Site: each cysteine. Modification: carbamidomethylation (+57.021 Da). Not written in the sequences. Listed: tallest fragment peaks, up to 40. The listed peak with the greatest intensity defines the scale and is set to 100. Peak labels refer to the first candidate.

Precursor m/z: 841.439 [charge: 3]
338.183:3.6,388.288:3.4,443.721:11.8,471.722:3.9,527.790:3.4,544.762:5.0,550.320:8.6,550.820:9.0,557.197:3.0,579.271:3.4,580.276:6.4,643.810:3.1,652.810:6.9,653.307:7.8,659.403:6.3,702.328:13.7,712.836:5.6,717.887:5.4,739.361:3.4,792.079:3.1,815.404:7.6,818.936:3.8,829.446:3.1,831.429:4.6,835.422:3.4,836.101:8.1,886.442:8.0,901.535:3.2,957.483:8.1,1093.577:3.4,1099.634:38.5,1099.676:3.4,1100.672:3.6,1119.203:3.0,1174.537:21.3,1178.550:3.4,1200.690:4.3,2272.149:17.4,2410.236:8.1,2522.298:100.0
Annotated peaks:
| m/z | ion |
|---|---|
| 388.288 | y(3) +IKK |
| 659.403 | y(6) +AAE |
| 901.535 | y(8) +EI |
| 1099.634 | y(10) +PT |
| 550.320 | y(10)++ |
| 1200.690 | y(11) +T |
| 717.887 | y(13)++ +SF |
| 818.936 | y(15)++ +AM |
| 2272.149 | y(21) |
| 338.183 | b(3) +IHS |
| 702.328 | b(6) +SYN |
| 815.404 | b(7) +L |
| 886.442 | b(8) +A |
| 443.721 | b(8)++ |
| 957.483 | b(9) +A |
| 544.762 | b(10)++ +M |
| 579.271 | b(11)-H2O++ |
| 652.810 | b(12)-H2O++ |
| 653.307 | b(12)-NH3++ |
| 835.422 | precursor-H2O+++ |
| 2522.298 | precursor |
| 550.820 | y(10)++ 13C |
Call: IHSSYNLAAMSFTPTEIAAEIKK [99%]
Mods: none | Chemical formula: C113H180N28O35S | Calculated monoisotopic mass: 2521.2887 Da | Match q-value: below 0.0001 | Neutral mass: 2521.295 Da

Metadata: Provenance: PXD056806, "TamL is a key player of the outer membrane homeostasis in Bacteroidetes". Organism of origin: Flavobacterium johnsoniae. The sample: medium: CYE medium. The proteins had been digested by trypsin. Acquisition instrument: timsTOF Pro.